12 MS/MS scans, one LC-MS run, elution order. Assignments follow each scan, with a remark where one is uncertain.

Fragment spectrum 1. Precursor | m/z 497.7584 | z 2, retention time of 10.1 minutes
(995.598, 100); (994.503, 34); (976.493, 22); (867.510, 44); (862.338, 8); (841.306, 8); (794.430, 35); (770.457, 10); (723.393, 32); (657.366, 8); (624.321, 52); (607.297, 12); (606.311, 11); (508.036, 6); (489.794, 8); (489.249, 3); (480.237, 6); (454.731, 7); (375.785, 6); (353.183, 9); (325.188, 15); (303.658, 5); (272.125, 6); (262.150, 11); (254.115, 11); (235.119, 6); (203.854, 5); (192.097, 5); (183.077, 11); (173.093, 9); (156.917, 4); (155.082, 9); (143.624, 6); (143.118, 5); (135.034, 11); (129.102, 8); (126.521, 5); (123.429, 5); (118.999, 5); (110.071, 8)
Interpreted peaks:
- 262.15: y_2
- 624.32: y_5
- 723.39: y_6
- 794.43: y_7
- 272.13: b_3
- 606.31: y_5-H2O
- 607.30: y_5-NH3
- 303.66: y_5-H2O^2+
- 183.08: b_2-H2O
- 254.12: b_3-H2O
- 353.18: b_4-H2O
- 173.09: a_2
- 489.25: precursor-NH3^2+
- 994.50: precursor
- 325.19: internal VQP
- 110.07: imm H
Proposed sequence: EAAVQPHSR, 95%

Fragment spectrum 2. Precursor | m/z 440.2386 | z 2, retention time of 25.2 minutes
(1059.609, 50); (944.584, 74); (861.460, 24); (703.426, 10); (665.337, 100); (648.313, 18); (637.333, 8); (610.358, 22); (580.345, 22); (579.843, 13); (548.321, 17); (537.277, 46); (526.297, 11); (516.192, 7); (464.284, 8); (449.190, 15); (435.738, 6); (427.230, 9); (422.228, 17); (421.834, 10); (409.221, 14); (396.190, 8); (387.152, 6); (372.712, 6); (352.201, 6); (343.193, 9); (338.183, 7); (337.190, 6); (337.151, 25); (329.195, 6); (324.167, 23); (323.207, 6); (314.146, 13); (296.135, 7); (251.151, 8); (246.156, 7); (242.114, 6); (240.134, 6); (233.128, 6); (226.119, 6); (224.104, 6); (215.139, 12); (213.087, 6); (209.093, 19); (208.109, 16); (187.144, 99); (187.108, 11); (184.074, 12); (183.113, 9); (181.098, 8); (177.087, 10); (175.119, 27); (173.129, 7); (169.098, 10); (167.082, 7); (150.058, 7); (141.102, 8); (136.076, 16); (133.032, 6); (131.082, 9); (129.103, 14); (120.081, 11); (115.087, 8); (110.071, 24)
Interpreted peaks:
- 175.12: y_1
- 246.16: y_2
- 409.22: y_3
- 537.28: y_5
- 665.34: y_6
- 215.14: b_2
- 648.31: y_6-NH3
- 187.14: a_2
- 136.08: imm Y
Proposed sequence: TIQGAYAR, 70%; else TLQQAYR, 10%; else TLQQFSR, 10%
The fragments do not clearly separate these candidates.

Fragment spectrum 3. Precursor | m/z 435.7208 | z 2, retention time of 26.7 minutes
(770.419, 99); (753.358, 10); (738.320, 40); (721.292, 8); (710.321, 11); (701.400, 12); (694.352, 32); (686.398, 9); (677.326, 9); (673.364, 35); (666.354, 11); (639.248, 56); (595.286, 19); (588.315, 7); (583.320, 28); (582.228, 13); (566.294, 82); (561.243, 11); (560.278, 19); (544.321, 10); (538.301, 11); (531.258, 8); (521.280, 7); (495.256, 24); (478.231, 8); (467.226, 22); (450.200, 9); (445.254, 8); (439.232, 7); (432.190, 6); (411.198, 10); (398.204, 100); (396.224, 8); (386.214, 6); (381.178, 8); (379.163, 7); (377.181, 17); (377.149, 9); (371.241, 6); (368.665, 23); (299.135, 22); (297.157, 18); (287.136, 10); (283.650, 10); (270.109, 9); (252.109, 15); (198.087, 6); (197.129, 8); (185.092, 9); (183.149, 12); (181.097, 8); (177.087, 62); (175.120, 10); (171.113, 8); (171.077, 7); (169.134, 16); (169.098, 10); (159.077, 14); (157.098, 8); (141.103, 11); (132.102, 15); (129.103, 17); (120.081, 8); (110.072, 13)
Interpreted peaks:
- 177.09: y_2
- 197.13: b_2
- 398.20: b_4
- 495.26: b_5
- 566.29: b_6
- 694.35: b_7
- 159.08: y_2-H2O
- 287.14: y_3-H2O
- 753.36: y_8-H2O
- 381.18: b_4-NH3
- 478.23: b_5-NH3
- 677.33: b_7-NH3
- 169.13: a_2
- 538.30: a_6
- 666.35: a_7
- 297.16: internal PAQ
- 299.14: internal PSN
- 411.20: internal NPAQ
- 467.23: internal PSNPA
- 595.29: internal PSNPAQ
Proposed sequence: VPSNPAQSA, 95%

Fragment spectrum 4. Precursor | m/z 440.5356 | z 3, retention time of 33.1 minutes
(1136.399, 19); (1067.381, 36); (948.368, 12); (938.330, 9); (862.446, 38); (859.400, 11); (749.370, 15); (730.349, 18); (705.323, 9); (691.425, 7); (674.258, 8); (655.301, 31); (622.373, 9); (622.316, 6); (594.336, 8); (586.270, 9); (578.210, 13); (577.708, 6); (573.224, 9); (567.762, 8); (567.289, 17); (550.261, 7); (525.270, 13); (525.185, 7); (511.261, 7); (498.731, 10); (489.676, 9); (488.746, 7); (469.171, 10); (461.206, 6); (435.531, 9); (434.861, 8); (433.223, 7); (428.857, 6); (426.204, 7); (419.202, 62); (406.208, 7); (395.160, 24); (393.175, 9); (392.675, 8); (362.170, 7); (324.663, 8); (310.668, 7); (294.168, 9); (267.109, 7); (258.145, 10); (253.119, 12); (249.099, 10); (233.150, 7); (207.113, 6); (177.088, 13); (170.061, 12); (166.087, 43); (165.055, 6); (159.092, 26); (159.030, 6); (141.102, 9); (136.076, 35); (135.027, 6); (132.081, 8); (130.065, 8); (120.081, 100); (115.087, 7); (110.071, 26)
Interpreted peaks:
- 567.29: y_4
- 730.35: y_5
- 859.40: y_6
- 498.73: y_7^2+
- 461.21: b_3
- 550.26: y_4-NH3
- 434.86: precursor-NH3^3+
- 110.07: imm H
- 136.08: imm Y
- 159.09: imm W
Proposed sequence: WHHEYQTRY, 95%

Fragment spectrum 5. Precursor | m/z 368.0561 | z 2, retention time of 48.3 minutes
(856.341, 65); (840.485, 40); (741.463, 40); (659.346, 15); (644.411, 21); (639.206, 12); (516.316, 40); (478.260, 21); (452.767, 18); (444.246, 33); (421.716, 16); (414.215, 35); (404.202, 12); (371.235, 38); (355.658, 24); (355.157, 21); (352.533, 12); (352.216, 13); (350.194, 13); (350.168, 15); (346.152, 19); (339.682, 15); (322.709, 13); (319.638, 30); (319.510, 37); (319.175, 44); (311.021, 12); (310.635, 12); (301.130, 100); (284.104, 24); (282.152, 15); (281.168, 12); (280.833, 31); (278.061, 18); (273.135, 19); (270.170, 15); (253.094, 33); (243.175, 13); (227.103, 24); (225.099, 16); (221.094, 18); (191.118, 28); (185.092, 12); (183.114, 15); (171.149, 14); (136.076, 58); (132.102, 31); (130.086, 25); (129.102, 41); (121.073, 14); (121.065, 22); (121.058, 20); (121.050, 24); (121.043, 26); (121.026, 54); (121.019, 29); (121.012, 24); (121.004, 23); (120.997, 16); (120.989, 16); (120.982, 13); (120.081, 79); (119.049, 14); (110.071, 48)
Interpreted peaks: nothing assigned
Proposed sequence: unassigned

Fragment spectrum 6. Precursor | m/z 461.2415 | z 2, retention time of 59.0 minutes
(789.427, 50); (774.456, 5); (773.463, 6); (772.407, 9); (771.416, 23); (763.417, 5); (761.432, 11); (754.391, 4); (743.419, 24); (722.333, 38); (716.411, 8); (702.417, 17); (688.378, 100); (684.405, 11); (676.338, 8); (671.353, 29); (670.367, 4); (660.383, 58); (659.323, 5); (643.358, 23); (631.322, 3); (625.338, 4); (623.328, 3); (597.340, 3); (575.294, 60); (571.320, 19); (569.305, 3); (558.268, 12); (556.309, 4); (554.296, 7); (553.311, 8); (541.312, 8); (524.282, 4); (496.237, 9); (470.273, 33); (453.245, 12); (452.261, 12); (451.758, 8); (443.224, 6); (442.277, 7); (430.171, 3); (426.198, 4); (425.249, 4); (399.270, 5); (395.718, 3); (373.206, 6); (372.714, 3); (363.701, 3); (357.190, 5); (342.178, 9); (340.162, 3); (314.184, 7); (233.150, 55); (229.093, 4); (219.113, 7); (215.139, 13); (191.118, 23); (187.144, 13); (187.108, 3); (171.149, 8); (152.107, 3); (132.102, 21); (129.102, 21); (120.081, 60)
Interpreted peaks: nothing assigned
Proposed sequence: no confident match

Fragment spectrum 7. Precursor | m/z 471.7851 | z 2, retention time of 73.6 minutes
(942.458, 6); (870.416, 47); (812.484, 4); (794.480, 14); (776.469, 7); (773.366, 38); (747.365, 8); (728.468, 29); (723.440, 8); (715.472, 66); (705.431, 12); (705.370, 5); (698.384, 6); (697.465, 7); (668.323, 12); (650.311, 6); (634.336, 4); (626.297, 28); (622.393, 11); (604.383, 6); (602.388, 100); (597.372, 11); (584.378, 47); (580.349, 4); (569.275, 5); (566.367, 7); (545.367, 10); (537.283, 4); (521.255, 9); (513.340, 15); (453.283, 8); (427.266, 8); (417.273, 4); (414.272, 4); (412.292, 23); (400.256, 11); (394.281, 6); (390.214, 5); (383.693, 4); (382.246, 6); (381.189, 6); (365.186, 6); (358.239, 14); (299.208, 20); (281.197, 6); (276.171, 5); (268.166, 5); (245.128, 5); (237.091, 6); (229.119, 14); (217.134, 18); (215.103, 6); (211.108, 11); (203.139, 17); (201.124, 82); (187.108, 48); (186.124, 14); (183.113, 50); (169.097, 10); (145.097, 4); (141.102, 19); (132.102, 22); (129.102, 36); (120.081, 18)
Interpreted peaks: nothing assigned
Proposed sequence: unidentified
Some peaks fit a peptide that may have been co-isolated: APFGGFKMS [z=2] - b_2 169.10, y_2 237.09, y_3 365.19, y_5 569.28, y_6 626.30, b_7 705.37, y_7 773.37, y_8 870.42

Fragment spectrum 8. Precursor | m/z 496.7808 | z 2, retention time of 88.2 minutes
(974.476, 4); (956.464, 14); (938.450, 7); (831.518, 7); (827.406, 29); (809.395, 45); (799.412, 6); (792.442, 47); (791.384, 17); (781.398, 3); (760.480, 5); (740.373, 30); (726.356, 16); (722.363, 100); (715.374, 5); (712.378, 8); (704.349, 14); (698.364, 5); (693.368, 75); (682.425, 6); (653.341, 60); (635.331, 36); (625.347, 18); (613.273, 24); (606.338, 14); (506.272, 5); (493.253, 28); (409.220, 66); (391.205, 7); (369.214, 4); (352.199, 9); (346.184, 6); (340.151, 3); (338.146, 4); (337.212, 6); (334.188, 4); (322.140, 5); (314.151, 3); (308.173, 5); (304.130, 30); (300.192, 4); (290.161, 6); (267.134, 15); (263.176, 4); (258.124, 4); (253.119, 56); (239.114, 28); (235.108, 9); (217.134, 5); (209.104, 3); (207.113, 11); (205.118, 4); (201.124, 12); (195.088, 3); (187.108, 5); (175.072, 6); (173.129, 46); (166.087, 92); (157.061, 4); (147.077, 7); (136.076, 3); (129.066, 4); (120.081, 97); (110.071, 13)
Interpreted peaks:
- 346.18: y_3
- 493.25: y_4
- 606.34: y_5
- 693.37: y_6
- 792.44: y_7
- 201.12: b_2
- 300.19: b_3
- 369.21: b_4-H2O
- 173.13: a_2
- 120.08: imm F
Proposed sequence: SLVSIFGNR, 95%
Apparently also in the isolation window: HTIGPFSSF [z=2] - y_1 166.09, b_2 239.11, y_2 253.12, y_3 340.15, b_3 352.20, b_4 409.22, b_5 506.27, b_6 653.34, b_7 740.37, b_8 827.41

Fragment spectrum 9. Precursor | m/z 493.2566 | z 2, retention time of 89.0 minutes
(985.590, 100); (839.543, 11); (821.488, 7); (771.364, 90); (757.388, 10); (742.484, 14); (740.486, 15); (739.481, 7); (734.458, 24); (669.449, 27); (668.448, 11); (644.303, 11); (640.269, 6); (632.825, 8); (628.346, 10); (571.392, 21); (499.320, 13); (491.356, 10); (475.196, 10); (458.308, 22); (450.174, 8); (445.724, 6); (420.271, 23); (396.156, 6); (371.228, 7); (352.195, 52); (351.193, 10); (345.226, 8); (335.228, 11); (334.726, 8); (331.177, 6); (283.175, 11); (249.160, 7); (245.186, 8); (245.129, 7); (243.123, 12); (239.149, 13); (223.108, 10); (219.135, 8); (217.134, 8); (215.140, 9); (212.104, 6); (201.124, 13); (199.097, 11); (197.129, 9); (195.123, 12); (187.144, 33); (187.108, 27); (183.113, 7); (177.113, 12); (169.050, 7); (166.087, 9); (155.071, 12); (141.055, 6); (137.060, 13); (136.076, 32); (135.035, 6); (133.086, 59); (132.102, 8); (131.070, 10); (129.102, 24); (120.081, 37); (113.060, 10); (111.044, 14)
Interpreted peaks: nothing assigned
Proposed sequence: no confident match

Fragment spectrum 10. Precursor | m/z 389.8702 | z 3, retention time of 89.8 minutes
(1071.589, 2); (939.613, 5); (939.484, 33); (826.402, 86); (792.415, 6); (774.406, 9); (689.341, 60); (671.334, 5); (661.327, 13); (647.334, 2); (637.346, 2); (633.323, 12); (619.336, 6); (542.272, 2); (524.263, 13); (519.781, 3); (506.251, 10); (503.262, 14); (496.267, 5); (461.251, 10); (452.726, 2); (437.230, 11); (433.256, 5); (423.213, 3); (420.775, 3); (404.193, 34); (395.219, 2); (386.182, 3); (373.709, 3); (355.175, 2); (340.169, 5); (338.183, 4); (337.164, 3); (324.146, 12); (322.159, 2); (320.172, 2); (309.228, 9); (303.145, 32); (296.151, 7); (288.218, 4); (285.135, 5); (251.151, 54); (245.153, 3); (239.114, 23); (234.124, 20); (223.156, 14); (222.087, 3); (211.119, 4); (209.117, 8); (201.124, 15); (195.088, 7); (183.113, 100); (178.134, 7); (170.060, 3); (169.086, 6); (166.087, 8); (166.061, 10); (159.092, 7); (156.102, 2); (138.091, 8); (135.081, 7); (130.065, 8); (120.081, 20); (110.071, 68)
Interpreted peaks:
- 166.09: y_1
- 303.15: y_2
- 404.19: y_3
- 503.26: y_4
- 689.34: y_5
- 826.40: y_6
- 939.48: y_7
- 519.78: y_8^2+
- 285.14: y_2-H2O
- 386.18: y_3-H2O
- 671.33: y_5-H2O
- 461.25: b_4-H2O
- 647.33: b_5-H2O
- 201.12: a_2
- 211.12: internal TH-CO
- 223.16: internal LH-CO
- 239.11: internal TH
- 251.15: internal LH
- 296.15: internal HW-CO
- 320.17: internal VTH-H2O
- 324.15: internal HW
- 338.18: internal VTH
- 423.21: internal HWV
- 437.23: internal LHW
- 524.26: internal HWVT
- 110.07: imm H
- 120.08: imm F
- 159.09: imm W
Proposed sequence: EVLHWVTHF, 99%

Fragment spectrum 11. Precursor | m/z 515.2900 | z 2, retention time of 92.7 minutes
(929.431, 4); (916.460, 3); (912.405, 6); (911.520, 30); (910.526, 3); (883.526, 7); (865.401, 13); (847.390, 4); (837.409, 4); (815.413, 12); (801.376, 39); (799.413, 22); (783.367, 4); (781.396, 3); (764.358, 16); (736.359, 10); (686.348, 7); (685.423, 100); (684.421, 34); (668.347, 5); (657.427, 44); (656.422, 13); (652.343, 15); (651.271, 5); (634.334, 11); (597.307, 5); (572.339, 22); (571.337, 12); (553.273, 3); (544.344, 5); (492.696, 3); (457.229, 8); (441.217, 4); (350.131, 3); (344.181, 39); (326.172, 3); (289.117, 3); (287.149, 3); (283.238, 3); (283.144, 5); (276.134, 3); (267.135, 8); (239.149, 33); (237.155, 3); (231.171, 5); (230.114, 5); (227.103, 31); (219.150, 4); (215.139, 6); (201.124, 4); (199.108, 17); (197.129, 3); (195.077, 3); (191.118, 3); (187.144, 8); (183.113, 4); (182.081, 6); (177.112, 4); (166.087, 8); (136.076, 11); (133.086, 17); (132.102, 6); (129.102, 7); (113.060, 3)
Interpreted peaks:
- 132.10: y_1
- 231.17: y_2
- 553.27: b_5
- 652.34: b_6
- 799.41: b_7
- 634.33: b_6-H2O
- 781.40: b_7-H2O
Proposed sequence: SHINTVFVL, 65%; else something else, 35%

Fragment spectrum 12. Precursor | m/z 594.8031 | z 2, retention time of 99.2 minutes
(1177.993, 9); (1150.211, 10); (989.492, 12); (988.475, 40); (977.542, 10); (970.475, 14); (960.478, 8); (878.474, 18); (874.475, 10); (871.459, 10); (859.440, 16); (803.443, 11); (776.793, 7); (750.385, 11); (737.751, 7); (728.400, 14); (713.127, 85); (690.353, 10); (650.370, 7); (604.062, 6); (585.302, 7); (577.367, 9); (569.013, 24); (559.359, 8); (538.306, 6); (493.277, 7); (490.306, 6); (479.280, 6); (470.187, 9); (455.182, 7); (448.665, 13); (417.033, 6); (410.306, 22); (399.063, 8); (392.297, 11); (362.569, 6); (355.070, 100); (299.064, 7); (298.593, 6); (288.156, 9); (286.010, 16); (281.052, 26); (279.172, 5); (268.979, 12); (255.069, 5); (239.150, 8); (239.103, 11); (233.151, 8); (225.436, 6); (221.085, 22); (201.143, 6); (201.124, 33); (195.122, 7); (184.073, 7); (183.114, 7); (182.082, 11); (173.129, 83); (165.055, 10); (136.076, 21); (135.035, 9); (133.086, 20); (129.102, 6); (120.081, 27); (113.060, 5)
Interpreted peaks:
- 182.08: y_1
- 239.10: y_2
- 728.40: y_6
- 859.44: y_7
- 988.48: y_8
- 201.12: b_2
- 970.48: y_8-H2O
- 183.11: b_2-H2O
- 173.13: a_2
- 490.31: internal KFLT
- 120.08: imm F
- 136.08: imm Y
Proposed sequence: SIEMKFLTGY, 95%

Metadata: The sample was prepared from Homo sapiens. Conditions of this sample: material: primary tumor tissue (colon); clinical group: colorectal adenocarcinoma; extract: HLA class I peptides (W6/32 immunoprecipitation). No enzymatic digestion preceded the measurement of these peptides. Spectra were acquired on Orbitrap Ascend.